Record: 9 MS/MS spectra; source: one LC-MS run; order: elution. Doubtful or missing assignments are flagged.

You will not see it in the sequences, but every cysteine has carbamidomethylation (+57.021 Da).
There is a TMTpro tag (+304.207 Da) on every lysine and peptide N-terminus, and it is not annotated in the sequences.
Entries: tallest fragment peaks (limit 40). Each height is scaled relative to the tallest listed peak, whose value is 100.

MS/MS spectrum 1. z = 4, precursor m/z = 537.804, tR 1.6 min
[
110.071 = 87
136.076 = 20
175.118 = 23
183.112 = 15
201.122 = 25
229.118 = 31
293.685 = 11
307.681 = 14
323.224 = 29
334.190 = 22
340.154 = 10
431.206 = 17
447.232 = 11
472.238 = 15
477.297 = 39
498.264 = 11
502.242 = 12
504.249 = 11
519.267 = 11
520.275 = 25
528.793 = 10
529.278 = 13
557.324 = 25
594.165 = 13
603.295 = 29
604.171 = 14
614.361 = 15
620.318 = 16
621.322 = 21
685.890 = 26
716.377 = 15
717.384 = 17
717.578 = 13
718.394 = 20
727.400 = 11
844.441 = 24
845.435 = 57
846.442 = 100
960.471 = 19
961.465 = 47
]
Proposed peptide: TAHYGSLPQKSHGR at M+1 (60%)
Neutral mass: 2147.187 Da (M+1 peak)
Peak labels: 110.07 immonium H, 136.08 immonium Y, 175.12 y1, 307.68 b3++, 477.30 b2, 557.32 y7++, 614.36 b3, 685.89 y10++

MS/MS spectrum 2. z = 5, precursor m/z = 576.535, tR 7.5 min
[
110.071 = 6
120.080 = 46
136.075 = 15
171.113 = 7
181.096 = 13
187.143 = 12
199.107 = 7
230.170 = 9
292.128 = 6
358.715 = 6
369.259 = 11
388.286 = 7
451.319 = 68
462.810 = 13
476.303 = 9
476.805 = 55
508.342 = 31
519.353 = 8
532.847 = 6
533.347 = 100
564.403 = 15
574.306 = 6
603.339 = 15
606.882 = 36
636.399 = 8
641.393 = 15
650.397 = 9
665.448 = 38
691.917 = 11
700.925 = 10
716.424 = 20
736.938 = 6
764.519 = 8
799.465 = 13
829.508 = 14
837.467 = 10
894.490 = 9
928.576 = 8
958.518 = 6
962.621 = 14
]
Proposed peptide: KSQIFSTASDNQPTVTIK at M+1 (99%)
Modifications: only the fixed ones | Intensity explained: 69% | From protein: Endoplasmic reticulum chaperone BiP (HSPA5, P11021) | Taxon: Homo sapiens | Neutral mass: 2877.639 Da (M+1 peak)
Peak labels: 120.08 immonium F, 171.11 internal PT-CO, 181.10 internal PT-H2O, 199.11 internal PT, 369.26 b1++, 451.32 y1, 476.81 b3++, 533.35 b4++, 564.40 y2, 606.88 b5++, 641.39 b6-H2O++, 650.40 b6++, 665.45 y3, 691.92 b7-H2O++, 700.93 b7++, 764.52 y4, 837.47 b10++, 894.49 b11++, 958.52 b12++, 962.62 y6

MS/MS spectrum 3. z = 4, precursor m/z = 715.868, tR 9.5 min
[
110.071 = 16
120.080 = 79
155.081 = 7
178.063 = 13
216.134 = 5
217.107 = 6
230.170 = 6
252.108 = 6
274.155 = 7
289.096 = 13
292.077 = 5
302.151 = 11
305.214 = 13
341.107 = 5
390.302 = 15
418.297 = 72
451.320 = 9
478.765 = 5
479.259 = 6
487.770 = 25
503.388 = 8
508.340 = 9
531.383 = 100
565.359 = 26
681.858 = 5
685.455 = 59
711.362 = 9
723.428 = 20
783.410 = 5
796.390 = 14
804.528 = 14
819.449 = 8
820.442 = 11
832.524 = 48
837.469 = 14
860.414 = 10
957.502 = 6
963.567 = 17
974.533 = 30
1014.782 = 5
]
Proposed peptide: IIPGFMCQ[Deamidated]GGDFTRHNGTGGK at M+1 (70%); or IIPGFMCQGGDFTRHN[Deamidated]GTGGK at M+1 (15%)
From protein: Peptidyl-prolyl cis-trans isomerase A (PPIA, P62937) | Taxon: Homo sapiens | Neutral mass: 2859.443 Da (M+1 peak)
Peak labels for the leading candidate: 110.07 immonium H, 120.08 immonium F, 155.08 internal PG, 252.11 internal HN, 292.08 internal MC, 302.15 internal PGF, 305.21 intact tag, 390.30 a1, 418.30 b1, 451.32 y1, 478.77 y7-H2O++, 479.26 y7-NH3++, 487.77 y7++, 503.39 a2, 508.34 y2, 531.38 b2, 565.36 y3, 685.46 b4, 711.36 precursor-NH3++++, 723.43 y5, 804.53 a5, 820.44 y6-NH3, 832.52 b5, 837.47 y6, 860.41 y14-NH3++, 957.50 y7-NH3, 963.57 b6, 974.53 y7

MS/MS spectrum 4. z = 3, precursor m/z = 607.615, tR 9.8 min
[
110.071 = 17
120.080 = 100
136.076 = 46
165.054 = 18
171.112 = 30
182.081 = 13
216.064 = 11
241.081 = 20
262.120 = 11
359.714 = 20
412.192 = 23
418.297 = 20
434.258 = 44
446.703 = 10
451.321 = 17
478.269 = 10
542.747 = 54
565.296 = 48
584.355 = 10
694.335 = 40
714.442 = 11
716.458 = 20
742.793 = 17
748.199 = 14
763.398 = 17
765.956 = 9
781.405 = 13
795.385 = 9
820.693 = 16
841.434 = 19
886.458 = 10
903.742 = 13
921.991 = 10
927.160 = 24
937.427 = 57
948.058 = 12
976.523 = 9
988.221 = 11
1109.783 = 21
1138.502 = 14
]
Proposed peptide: EMEENFAVEAANY (85%)
Modifications: only the fixed ones | Intensity explained: 45% | From protein: Vimentin (VIM, P08670) | Taxon: Homo sapiens | Neutral mass: 1819.823 Da
Peak labels: 120.08 immonium F, 136.08 immonium Y, 171.11 internal AV, 182.08 y1, 262.12 internal NF, 434.26 b1, 565.30 b2, 694.34 b3, 937.43 b5, 1138.50 b7-NH3

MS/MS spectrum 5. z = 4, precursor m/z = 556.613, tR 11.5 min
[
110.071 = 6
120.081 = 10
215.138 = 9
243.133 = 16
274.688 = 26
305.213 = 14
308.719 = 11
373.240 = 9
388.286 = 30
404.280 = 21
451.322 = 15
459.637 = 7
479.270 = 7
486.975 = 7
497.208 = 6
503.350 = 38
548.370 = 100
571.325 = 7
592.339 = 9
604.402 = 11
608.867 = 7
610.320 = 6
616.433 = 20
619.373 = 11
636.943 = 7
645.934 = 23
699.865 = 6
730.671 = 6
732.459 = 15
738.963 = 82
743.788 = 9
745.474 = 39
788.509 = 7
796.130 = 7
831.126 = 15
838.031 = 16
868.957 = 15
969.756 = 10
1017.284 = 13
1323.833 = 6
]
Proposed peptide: VVLELKADVVPK at M+1 (99%)
Modifications: only the fixed ones | Intensity explained: 66% | From protein: Peptidyl-prolyl cis-trans isomerase F, mitochondrial (PPIF, P30405) | Taxon: Homo sapiens | Neutral mass: 2222.423 Da (M+1 peak)
Peak labels: 215.14 internal LE-CO, 243.13 internal LE, 274.69 y2++, 305.21 intact tag, 404.28 b1, 451.32 y1, 503.35 b2, 548.37 y2, 616.43 b3, 619.37 internal KAD, 645.93 b6++, 732.46 internal LKAD, 738.96 b8++, 745.47 b4, 838.03 b10++

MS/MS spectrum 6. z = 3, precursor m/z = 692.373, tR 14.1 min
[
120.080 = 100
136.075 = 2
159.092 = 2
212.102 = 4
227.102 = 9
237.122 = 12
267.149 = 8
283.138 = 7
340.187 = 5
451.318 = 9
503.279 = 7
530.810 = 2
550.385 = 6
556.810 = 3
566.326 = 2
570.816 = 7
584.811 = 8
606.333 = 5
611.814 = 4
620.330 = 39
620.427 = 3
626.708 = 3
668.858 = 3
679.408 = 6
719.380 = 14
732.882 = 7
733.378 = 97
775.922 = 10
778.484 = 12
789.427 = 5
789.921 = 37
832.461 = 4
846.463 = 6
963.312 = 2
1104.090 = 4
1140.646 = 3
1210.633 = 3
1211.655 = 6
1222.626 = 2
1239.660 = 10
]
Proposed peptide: RHPYFYAPELLFFA (99%)
Modifications: only the fixed ones | Intensity explained: 73% | From protein: Albumin (ALB, P02768) | Taxon: Homo sapiens | Neutral mass: 2074.097 Da
Peak labels: 120.08 immonium F, 136.08 immonium Y, 227.10 internal PE, 237.12 y2, 340.19 internal PEL, 503.28 b5++, 584.81 b6++, 611.81 b7-NH3++, 620.33 b7++, 668.86 b8++, 733.38 b9++, 789.92 b10++, 846.46 b11++, 1211.66 a7, 1222.63 b7-NH3, 1239.66 b7

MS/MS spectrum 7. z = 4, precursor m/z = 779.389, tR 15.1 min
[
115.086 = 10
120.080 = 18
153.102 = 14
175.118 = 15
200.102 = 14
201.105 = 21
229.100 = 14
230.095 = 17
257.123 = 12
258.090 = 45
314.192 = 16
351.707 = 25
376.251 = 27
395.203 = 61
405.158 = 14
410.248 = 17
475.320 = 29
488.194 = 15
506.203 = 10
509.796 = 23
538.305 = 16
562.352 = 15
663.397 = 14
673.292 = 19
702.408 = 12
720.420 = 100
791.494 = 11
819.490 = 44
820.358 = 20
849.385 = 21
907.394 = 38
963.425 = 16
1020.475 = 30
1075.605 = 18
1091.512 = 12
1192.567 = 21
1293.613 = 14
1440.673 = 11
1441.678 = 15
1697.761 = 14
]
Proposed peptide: AVSTGVQAGIPMPCFTTALSFYDGYR at M+1 (99%)
Modifications: only the fixed ones | Intensity explained: 85% | From protein: 6-phosphogluconate dehydrogenase, decarboxylating (PGD, P52209) | Taxon: Homo sapiens | Neutral mass: 3113.527 Da (M+1 peak)
Peak labels: 120.08 immonium F, 175.12 y1, 200.10 internal QA, 201.11 internal PM-CO, 229.10 internal PM, 230.10 internal PC-CO, 257.12 internal QAG, 258.09 internal PC, 376.25 b1, 395.20 y3, 405.16 internal PCF, 475.32 b2, 506.20 internal PCFT, 562.35 b3, 663.40 b4, 673.29 y5, 702.41 b5-H2O, 720.42 b5, 791.49 a6, 819.49 b6, 820.36 y6, 849.39 y14++, 907.39 y7, 963.43 y16++, 1020.48 y8, 1075.61 b9, 1091.51 y9, 1192.57 y10, 1293.61 y11, 1440.67 y12, 1441.68 y12 M+1, 1697.76 y14

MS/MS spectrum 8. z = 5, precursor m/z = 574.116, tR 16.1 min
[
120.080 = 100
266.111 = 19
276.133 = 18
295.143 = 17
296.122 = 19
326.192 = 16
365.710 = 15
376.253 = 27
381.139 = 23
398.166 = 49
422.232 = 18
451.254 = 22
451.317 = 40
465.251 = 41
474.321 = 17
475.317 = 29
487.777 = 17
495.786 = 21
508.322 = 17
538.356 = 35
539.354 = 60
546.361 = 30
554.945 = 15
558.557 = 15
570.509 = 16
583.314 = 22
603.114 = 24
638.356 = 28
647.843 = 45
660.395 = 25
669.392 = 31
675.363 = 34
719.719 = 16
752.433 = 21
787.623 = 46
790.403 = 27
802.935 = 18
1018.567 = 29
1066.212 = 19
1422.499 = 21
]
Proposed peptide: AVANETGAFFFLINGPEIMSK at M+2 (90%)
Modifications: only the fixed ones | Intensity explained: 49% | From protein: Transitional endoplasmic reticulum ATPase (VCP, P55072) | Taxon: Homo sapiens | Neutral mass: 2865.544 Da (M+2 peak)
Peak labels: 120.08 immonium F, 276.13 internal GAF, 326.19 y3-H2O++, 376.25 b1, 398.17 internal NGPE, 451.32 y1, 475.32 b2, 495.79 y6-H2O++, 538.36 y2, 539.35 y2 M+1, 546.36 b3, 638.36 y9-NH3++, 660.40 b4, 669.39 y3, 1018.57 b8

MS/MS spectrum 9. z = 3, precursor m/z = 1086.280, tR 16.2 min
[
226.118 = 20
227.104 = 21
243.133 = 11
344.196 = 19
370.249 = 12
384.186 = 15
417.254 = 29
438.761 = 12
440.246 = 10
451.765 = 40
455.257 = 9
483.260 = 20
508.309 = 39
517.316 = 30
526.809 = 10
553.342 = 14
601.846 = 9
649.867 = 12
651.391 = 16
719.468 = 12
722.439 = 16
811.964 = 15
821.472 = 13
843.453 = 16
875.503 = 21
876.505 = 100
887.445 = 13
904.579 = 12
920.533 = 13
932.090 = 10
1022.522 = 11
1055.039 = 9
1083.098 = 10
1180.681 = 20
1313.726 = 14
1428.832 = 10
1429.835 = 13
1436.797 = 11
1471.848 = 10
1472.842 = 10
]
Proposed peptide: STLINSLFLTDLYPERVIPGAAEK at M+1 (70%)
Neutral mass: 3255.818 Da (M+1 peak)
Peak labels: 226.12 internal PGA, 438.76 y6++, 651.39 y3, 719.47 b4, 722.44 y4, 876.51 y6, 920.53 b6, 1180.68 b8

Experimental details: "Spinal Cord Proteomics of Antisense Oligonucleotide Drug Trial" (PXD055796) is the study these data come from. Sample source (organism): Homo sapiens. The sample: run type: fraction series; material: spinal cord tissue; extract: high-pH reversed-phase peptide fraction; fraction: 25. Protease used: trypsin. Spectra were recorded on Orbitrap Astral using HCD fragmentation.